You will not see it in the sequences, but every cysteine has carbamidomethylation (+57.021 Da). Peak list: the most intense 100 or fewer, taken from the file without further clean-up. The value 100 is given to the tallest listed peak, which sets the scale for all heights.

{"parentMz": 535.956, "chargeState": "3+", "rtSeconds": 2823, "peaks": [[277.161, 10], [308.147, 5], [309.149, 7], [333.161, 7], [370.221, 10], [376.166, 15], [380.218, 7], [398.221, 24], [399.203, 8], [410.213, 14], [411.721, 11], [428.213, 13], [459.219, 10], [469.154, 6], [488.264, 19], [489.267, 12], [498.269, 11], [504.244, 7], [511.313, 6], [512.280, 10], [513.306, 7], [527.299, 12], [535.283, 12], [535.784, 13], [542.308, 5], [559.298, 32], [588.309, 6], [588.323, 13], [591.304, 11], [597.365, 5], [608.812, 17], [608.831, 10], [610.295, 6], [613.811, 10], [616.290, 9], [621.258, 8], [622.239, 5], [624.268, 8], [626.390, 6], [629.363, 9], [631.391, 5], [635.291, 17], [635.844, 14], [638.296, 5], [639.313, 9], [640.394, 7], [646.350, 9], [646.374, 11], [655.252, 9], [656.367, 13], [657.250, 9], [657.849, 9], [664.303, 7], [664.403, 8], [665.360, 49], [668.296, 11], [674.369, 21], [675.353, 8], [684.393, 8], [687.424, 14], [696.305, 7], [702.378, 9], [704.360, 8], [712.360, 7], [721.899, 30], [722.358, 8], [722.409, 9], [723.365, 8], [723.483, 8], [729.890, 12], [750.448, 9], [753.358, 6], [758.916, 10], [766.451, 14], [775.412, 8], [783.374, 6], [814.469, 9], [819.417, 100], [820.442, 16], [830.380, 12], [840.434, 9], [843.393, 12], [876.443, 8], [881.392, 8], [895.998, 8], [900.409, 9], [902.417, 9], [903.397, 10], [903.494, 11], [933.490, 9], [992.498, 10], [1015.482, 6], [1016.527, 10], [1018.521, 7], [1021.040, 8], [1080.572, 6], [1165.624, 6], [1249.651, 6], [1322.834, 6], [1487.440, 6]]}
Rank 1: YLIFHLPYAFHGK (confidence 99%)
Modified residues: none
Molecular formula: C82H112N18O16
Calculated mass: 1604.8504 Da
Cleavages seen: 8 of 12
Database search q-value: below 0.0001
Neutral mass: 1604.846 Da
Order not shown by the fragments: F4-H5, F10-K13
Assigned peaks: 398.221: IFH internal, 410.213: y7(2+), 488.264: y4, 489.267: y4 13C, 559.298: y5, 608.812: y10(2+), 616.290: PYAFH internal, 646.374: a5, 656.367: b5-H2O, 665.360: y11(2+), 674.369: b5, 721.899: y12(2+), 722.358: y6, 819.417: y7

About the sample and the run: Origin (species): Chryseobacterium nematophagum. Experimental condition: material: culture supernatant (secreted proteins); genotype: wild type; time: overnight culture; extract: TCA precipitation. The sample was digested using trypsin. Instrument used: timsTOF HT.